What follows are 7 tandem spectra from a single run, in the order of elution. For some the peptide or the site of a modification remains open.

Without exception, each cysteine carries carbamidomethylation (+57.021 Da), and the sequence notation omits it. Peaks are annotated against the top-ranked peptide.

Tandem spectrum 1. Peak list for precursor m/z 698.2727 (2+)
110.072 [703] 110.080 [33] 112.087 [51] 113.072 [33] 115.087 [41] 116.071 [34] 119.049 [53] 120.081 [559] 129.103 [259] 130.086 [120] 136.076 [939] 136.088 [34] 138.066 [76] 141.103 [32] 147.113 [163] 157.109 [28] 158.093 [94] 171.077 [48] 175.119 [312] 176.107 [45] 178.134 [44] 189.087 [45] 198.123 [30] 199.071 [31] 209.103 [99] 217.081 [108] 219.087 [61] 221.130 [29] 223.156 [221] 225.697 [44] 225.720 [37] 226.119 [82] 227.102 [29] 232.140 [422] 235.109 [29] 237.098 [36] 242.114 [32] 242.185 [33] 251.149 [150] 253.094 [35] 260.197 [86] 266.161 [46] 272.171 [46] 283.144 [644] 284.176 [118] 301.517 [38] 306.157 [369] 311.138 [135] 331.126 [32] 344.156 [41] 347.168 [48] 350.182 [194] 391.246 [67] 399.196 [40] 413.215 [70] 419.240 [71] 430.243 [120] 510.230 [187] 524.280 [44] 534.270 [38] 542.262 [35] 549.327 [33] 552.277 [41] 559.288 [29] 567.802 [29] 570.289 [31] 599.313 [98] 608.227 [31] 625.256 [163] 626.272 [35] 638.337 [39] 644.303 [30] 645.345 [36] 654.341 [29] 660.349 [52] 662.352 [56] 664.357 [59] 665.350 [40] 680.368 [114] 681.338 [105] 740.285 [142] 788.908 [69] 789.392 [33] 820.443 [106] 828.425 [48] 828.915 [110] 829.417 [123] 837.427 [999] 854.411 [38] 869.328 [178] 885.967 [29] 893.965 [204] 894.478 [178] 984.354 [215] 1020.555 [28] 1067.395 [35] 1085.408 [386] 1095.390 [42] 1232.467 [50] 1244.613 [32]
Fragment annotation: 112.087 -> imm(R-NH3); 120.081 -> imm(F); 136.076 -> imm(Y); 157.109 -> y1-H2O; 158.093 -> y1-NH3; 175.119 -> y1; 232.140 -> y2; 283.144 -> a2; 311.138 -> b2; 347.168 -> y3; 510.230 -> y4; 608.227 -> y5-NH3; 625.256 -> y5; 740.285 -> y6; 869.328 -> y7; 984.354 -> y8; 1067.395 -> y9-H2O; 1085.408 -> y9; 1232.467 -> y10
Hits:
  YFTDEDDYDGR 0.99
Modifications: none; Bond coverage: 10 of 10; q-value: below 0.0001; Neutral mass: 1394.531 Da

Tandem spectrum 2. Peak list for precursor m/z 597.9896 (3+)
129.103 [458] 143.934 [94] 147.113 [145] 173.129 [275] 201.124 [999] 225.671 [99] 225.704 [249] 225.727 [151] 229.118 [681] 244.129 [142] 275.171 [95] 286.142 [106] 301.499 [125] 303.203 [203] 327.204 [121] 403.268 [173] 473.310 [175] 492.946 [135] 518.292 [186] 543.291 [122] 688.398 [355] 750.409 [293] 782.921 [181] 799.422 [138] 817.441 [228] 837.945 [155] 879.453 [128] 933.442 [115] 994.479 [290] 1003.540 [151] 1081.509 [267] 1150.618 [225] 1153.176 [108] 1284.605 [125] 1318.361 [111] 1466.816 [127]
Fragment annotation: 129.103 -> y1-H2O; 147.113 -> y1; 201.124 -> a2; 229.118 -> b2; 244.129 -> int. DK; 275.171 -> y2; 286.142 -> int. SPT; 327.204 -> int. PTK; 403.268 -> y3; 518.292 -> y4; 688.398 -> y6; 799.422 -> y7-H2O; 817.441 -> y7; 837.945 -> y15-H2O++; 1003.540 -> y9; 1150.618 -> y10
Hits:
  VESPTKFSVEGIDKQK 0.99
Modifications: none; Bond coverage: 9 of 15; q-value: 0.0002; Neutral mass: 1790.947 Da

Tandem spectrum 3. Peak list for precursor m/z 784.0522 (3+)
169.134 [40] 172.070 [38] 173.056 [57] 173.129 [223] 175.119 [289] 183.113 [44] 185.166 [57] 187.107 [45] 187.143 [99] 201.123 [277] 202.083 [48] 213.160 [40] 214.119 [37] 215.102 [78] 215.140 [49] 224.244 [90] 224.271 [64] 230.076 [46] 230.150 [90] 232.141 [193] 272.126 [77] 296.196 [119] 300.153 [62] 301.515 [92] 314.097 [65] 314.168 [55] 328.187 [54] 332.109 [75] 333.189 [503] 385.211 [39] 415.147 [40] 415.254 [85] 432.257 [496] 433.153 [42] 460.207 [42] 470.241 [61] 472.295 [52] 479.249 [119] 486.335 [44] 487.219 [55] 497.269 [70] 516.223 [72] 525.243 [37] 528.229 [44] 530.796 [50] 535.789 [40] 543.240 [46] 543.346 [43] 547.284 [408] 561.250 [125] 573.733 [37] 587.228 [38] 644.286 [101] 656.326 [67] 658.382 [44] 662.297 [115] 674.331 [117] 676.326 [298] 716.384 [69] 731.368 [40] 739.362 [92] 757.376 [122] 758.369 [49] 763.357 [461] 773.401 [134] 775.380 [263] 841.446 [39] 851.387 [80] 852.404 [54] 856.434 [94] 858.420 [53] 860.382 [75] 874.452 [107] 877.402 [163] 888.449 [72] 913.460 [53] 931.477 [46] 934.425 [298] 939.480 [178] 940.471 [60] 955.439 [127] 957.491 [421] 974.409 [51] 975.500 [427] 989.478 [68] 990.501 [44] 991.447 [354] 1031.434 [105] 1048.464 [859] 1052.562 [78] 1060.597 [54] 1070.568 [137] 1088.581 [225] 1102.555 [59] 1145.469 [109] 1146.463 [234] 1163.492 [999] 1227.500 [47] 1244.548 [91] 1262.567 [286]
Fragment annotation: 172.070 -> int. GN; 173.056 -> int. DG; 173.129 -> a2; 175.119 -> y1; 183.113 -> b2-H2O; 185.166 -> int. IV-CO; 187.107 -> int. VD-CO; 187.143 -> int. TI-CO; 201.123 -> b2; 202.083 -> int. NS; 213.160 -> int. IV; 215.102 -> int. VD; 215.140 -> int. TI; 230.076 -> int. DGG; 230.150 -> int. TK; 232.141 -> y2; 272.126 -> int. VDG; 296.196 -> b3-H2O; 314.097 -> int. DDT-H2O; 328.187 -> int. IVD; 332.109 -> int. DDT; 333.189 -> y3; 385.211 -> int. IVDG; 415.254 -> b4; 432.257 -> y4; 433.153 -> int. DDTT; 460.207 -> int. TKDD; 479.249 -> b9-H2O++; 487.219 -> y10-H2O++; 516.223 -> y11-NH3++; 535.789 -> b10-H2O++; 543.346 -> b5; 547.284 -> y5; 573.733 -> y12-NH3++; 658.382 -> b6; 676.326 -> y6; 763.357 -> y7; 773.401 -> b7; 856.434 -> b8-H2O; 860.382 -> y8-NH3; 874.452 -> b8; 877.402 -> y8; 934.425 -> y9; 957.491 -> b9-H2O; 974.409 -> y10-NH3; 975.500 -> b9; 991.447 -> y10; 1031.434 -> y11-NH3; 1048.464 -> y11; 1070.568 -> b10-H2O; 1088.581 -> b10; 1146.463 -> y12-NH3; 1163.492 -> y12; 1244.548 -> y13-H2O; 1262.567 -> y13
Hits:
  VTITKDDTTIVDGGGNSEDVTGR 0.99
Modifications: none; Bond coverage: 20 of 22; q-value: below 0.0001; Neutral mass: 2349.135 Da

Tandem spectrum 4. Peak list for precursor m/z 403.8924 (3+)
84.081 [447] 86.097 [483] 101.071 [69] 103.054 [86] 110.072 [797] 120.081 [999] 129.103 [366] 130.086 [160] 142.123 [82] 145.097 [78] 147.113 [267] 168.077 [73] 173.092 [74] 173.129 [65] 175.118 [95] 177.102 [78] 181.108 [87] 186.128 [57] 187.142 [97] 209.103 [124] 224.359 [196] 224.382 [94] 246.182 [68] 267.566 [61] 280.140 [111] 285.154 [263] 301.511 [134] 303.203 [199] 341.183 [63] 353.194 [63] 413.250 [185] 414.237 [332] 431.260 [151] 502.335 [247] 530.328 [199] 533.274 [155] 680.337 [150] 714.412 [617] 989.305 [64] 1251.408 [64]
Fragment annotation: 84.081 -> imm(K-NH3); 101.071 -> imm(Q); 120.081 -> imm(F); 129.103 -> y1-H2O; 130.086 -> y1-NH3; 147.113 -> y1; 246.182 -> y2; 285.154 -> int. VQG; 303.203 -> y3; 413.250 -> y4-H2O; 414.237 -> y4-NH3; 431.260 -> y4; 530.328 -> y5; 533.274 -> b5; 680.337 -> b6
Hits:
  KFEAGFVQGVK 0.99
Modifications: none; Bond coverage: 6 of 10; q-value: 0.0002; Neutral mass: 1208.655 Da

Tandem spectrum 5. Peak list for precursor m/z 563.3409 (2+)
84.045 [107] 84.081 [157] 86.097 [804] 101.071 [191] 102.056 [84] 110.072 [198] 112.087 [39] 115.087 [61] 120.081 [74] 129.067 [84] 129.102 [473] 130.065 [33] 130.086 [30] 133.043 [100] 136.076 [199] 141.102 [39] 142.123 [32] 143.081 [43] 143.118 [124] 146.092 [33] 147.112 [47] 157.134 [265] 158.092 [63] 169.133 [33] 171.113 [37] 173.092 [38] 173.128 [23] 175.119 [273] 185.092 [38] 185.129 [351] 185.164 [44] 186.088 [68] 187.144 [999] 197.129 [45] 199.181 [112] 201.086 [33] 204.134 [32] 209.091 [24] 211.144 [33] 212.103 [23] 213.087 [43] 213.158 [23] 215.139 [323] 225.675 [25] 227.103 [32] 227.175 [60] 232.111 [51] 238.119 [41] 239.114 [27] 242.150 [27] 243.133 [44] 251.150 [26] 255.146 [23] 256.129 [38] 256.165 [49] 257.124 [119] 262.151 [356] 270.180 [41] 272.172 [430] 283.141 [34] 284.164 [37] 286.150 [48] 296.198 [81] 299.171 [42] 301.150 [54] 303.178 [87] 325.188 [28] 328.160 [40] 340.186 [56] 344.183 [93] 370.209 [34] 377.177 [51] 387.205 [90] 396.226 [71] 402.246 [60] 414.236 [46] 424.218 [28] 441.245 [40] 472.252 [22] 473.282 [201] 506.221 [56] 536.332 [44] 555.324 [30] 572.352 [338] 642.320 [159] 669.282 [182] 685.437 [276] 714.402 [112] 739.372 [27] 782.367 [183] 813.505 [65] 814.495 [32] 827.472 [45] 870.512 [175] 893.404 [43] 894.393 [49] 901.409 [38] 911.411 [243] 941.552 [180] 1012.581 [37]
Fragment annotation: 84.045 -> imm(Q-NH3); 86.097 -> imm(L/I); 101.071 -> imm(Q); 112.087 -> imm(R-NH3); 157.134 -> a2; 158.092 -> y1-NH3; 175.119 -> y1; 185.129 -> b2; 256.165 -> b3; 257.124 -> int. AGQ; 270.180 -> int. VAV; 286.150 -> y2-NH3; 299.171 -> int. GQI; 303.178 -> y2; 328.160 -> int. AAGQ; 370.209 -> int. AGQI; 402.246 -> y3; 424.218 -> b5-NH3; 441.245 -> b5; 473.282 -> y4; 555.324 -> y5-NH3; 572.352 -> y5; 685.437 -> y6; 870.512 -> y8; 941.552 -> y9; 1012.581 -> y10
Hits:
  LAAGQIVAVQR 0.99
Modifications: none; Bond coverage: 9 of 10; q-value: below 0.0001; Neutral mass: 1124.667 Da

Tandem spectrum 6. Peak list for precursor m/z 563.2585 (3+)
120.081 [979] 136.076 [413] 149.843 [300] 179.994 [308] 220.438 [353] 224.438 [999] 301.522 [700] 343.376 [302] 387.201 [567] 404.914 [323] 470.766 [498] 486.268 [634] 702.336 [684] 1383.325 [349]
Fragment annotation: 120.081 -> imm(F); 387.201 -> y3; 486.268 -> y4; 702.336 -> y6
Hits:
  THGEDGEFITDVPDR 0.60
Neutral mass: 1686.754 Da

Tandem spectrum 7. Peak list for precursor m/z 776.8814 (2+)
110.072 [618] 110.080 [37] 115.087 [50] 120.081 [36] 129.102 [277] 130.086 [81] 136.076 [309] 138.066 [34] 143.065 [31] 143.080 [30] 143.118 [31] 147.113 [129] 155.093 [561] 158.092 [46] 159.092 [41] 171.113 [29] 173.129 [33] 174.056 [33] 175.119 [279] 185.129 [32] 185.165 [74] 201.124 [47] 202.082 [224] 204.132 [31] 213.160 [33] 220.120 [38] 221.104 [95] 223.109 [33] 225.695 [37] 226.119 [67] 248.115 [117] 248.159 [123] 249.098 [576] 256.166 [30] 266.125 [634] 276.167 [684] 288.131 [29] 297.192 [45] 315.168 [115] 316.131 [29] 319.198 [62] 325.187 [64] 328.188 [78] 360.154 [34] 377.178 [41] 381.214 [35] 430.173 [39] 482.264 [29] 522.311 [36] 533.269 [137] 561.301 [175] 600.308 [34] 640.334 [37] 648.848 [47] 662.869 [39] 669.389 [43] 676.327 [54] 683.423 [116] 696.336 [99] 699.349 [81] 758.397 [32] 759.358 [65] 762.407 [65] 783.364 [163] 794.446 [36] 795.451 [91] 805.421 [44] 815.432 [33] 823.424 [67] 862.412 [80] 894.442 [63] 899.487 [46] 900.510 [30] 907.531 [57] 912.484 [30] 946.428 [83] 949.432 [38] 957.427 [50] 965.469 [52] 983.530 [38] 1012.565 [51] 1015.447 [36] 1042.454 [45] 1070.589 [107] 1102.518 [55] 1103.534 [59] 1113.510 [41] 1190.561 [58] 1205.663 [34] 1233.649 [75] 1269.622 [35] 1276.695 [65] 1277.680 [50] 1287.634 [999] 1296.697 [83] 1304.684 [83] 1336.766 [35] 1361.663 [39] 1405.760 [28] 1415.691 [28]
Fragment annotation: 110.072 -> imm(H); 143.118 -> int. LG-CO; 158.092 -> y1-NH3; 159.092 -> imm(W); 171.113 -> int. LG; 173.129 -> int. SL-CO; 175.119 -> y1; 201.124 -> int. SL; 226.119 -> int. QP; 248.115 -> b2-H2O; 249.098 -> b2-NH3; 266.125 -> b2; 276.167 -> y2; 430.173 -> int. QWD; 561.301 -> y5; 676.327 -> y6; 699.349 -> y12-H2O++; 862.412 -> y7; 1269.622 -> y11-H2O; 1287.634 -> y11; 1415.691 -> y12
Hits:
  HQPSLQWDLGDTR 0.99
Modifications: none; Bond coverage: 7 of 12; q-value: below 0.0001; Neutral mass: 1551.748 Da
Looks chimeric with: AALPGRVELYYATK, charge 2, m/z 776.43; its peaks: 143.080 -> b2; 147.113 -> y1; 248.159 -> y2; 256.166 -> b3; 319.198 -> y3; 482.264 -> y4; 907.531 -> b9; 1296.697 -> y11

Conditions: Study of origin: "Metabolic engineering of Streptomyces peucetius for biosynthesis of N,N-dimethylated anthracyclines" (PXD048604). The sample under study is from Streptomyces peucetius subsp. caesius. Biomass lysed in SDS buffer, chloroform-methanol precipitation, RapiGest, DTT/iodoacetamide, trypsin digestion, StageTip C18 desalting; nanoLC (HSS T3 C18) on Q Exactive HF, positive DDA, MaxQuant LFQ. Cleaved with trypsin. For these measurements the instrument was Q Exactive HF and fragmentation was done by HCD.